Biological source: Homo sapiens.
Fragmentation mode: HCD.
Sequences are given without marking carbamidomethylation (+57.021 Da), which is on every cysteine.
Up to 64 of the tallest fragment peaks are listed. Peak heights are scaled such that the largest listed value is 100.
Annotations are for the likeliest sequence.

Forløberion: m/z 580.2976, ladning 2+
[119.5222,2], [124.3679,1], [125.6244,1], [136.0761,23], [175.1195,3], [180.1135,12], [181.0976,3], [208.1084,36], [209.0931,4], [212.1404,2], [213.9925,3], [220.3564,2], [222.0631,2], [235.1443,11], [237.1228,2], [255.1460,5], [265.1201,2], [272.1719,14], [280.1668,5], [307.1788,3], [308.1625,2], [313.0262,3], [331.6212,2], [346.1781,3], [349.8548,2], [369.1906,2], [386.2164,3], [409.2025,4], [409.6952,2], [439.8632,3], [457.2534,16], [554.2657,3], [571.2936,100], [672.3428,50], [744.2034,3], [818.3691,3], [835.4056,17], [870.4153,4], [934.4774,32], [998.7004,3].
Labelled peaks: 175.12 -> y1 +R, 272.17 -> y2 +P, 386.22 -> y3 +N, 457.25 -> y4 +A, 571.29 -> y5 +N, 672.34 -> y6 +T, 835.41 -> y7 +Y, 934.48 -> y8 +V, 255.15 -> y2-NH3, 369.19 -> y3-NH3, 554.27 -> y5-NH3, 409.20 -> y7-H2O(2+), 409.70 -> y7-NH3(2+), 208.11 -> b2-H2O, 209.09 -> b2-NH3, 307.18 -> b3-H2O, 308.16 -> b3-NH3, 870.42 -> b8-H2O, 237.12 -> int. YT-CO, 265.12 -> int. YT, 136.08 -> Imm-Y
Interpretation: QPVYTNANPR
Reliability: almost certain
Close rivals: nothing close
Formula: C50H78N16O16 | Error: +2.1 ppm | Explained intensity: 83% | Cleavages seen: 8 of 9 | Source protein: Fc receptor-like protein 5 (FCRL5, Q96RD9) | Location: 909-918 | Organism: Homo sapiens | Order taken from the database: Q1-P2